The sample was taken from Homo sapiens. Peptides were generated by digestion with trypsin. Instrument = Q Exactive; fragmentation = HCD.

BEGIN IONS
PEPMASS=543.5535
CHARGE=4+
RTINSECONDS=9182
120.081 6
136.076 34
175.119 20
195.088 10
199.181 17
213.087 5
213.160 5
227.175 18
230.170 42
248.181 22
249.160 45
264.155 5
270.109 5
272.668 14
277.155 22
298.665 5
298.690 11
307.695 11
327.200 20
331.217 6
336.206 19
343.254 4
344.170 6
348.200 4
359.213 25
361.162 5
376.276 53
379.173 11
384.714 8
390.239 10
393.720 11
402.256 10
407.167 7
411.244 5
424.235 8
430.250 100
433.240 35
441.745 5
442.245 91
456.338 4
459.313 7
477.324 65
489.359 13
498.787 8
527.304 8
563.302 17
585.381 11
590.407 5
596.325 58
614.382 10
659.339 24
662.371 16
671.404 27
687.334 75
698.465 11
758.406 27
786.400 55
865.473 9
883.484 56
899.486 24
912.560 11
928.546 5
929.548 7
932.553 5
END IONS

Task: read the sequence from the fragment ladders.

Neutral precursor mass: 2170.185 Da, from m/z 543.5535 at charge 4+.

y series read C-terminus first; origin at water plus a proton (19.018):
y1 376.276: +357.258 = K(+229.16)
y2 477.324: +101.048 = T
y3 614.382: +137.058 = H
y4 671.404: +57.022 = G
y6 883.484: +212.080 = maybe D + P; order not shown
Step from the last y ion to MH+: 1287.71 = a gap, not read here

b series, reading in from the N-terminus, initial value a proton (1.007):
b1 359.213: +358.206 = E with the terminal +229.16
b2 430.250: +71.037 = A
b3 527.304: +97.054 = P
b4 687.334: +160.030 = C(+57.02)
b5 786.400: +99.066 = V
b6 899.486: +113.086 = L/I

Between the cleavages of b 899.486 and y 883.484, by the precursor mass: 389.23 = a gap, not read here

Together the steps give [+229.1629]-EAPC[+57.0215]VL<389.23><212.080>GHTK[+229.1629], with each open stretch written as its mass. L is written for L/I.

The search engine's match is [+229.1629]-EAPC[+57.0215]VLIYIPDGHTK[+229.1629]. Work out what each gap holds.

IYI weighs 389.231, for the gap of 389.23.
PD weighs 212.080, for the gap of 212.080.
Whole peptide: calculated 2170.186 Da, measured 2170.185.

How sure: near certain
Fragment ions:
136.076  imm. Y
195.088  int. GH
199.181  int. LI-CO
213.087  int. PD
213.160  int. VL
227.175  int. LI
230.170  cleaved tag
249.160  int. IY-CO
270.109  int. PDG
277.155  int. IY
298.690  y_3-H2O 2+
307.695  y_3 2+
327.200  y_4-H2O 2+
331.217  a_1
336.206  y_4 2+
359.213  b_1
376.276  y_1
384.714  y_5-H2O 2+
390.239  int. LIY
393.720  y_5 2+
402.256  a_2
407.167  int. PDGH
430.250  b_2
433.240  y_6-H2O 2+
442.245  y_6 2+
459.313  y_2-H2O
477.324  y_2
498.787  y_7 2+
527.304  b_3
614.382  y_3
659.339  a_4
671.404  y_4
687.334  b_4
758.406  a_5
786.400  b_5
865.473  y_6-H2O
883.484  y_6
899.486  b_6